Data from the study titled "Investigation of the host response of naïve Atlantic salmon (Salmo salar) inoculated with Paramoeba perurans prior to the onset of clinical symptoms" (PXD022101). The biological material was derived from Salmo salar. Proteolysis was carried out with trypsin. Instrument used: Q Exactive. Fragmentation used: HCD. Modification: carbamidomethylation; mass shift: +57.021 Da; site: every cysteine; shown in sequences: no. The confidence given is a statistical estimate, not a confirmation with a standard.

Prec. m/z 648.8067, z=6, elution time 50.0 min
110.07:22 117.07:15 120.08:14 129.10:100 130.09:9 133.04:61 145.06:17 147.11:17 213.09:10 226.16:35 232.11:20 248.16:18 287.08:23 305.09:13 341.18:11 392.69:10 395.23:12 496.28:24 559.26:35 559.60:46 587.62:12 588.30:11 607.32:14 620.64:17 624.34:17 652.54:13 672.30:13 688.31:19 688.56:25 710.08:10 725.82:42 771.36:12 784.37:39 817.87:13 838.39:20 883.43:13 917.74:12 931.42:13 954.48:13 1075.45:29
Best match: GSCVEAMKPDPKPDGLSEHYDIHADIAAVCQTFTK (confidence 90%)
PTMs: only the fixed ones; Theoretical neutral mass: 3886.7964 Da; Intensity explained: 53%; Bond coverage: 10 of 34; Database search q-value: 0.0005
Explained peaks:
  147.11 y1 +K
  248.16 y2 +T
  395.23 y3 +F
  496.28 y4 +T
  784.37 y6 +CQ
  392.69 y6 2+
  883.43 y7 +V
  954.48 y8 +A
  145.06 b2 +GS
  305.09 b3 +C
  1075.45 b10
  129.10 y1-H2O
  130.09 y1-NH3
  287.08 b3-H2O
  117.07 a2
  341.18 KPD internal
  110.07 H immonium
  120.08 F immonium
  133.04 C(cam) immonium